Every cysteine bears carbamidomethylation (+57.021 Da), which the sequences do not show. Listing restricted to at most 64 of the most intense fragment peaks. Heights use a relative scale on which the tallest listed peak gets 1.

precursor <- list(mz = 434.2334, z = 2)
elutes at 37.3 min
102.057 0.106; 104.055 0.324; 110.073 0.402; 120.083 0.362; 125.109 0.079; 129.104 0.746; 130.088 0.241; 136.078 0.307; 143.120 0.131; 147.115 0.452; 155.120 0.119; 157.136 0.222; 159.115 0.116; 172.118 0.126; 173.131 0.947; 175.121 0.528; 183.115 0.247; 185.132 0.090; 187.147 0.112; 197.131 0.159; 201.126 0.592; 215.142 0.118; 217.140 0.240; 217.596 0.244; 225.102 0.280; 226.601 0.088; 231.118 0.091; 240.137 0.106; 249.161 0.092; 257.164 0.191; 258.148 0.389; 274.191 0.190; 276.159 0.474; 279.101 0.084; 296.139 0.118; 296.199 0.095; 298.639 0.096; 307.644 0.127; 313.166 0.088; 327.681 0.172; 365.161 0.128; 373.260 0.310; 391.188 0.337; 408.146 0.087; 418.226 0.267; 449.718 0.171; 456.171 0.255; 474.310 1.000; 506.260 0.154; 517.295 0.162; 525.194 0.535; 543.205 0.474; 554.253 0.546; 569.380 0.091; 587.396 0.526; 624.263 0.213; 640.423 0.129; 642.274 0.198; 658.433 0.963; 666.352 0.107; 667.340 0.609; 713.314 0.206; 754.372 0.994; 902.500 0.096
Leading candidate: LSLYDEK
Confidence: 0.99
Modified residues: none | Calculated monoisotopic mass: 866.4385 Da | Precursor error: +15.8 ppm | Intensity explained: 39% | Backbone bonds with an ion: 6 of 6 | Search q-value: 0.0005 | Protein: Thiamine diphosphokinase (CKN69_10830, A0A5F0MCC7) | Location: 171-177 | Order taken from the database: none
Peak annotations: Imm-E (102.06), y1-H2O (129.10), y1-NH3 (130.09), Imm-Y (136.08), y1 (147.12), a2 (173.13), b2-H2O (183.12), b2 (201.13), y2-H2O (258.15), y2 (276.16), b3-H2O (296.20), y3 (391.19), internal-YDE (408.15), y4 (554.25), y5 (667.34), y6 (754.37)
Another precursor seems to contribute: HSACSVALTVVR, charge 3, m/z 433.91; its peaks: y1 (175.12), b2 (225.10), y2 (274.19), b3 (296.14), y3 (373.26), b4 (456.17), y4 (474.31), b5 (543.21), y5 (587.40), b6 (642.27), y6 (658.43), b7 (713.31)

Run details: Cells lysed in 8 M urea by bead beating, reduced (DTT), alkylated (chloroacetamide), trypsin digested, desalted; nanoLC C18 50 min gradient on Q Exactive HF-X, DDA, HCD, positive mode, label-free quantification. Sample conditions: material: bacterial cells; medium: meat simulation medium; time: exponential growth phase. Peptides were generated by digestion with trypsin. Fragmentation by HCD; spectra measured on Q Exactive HF-X.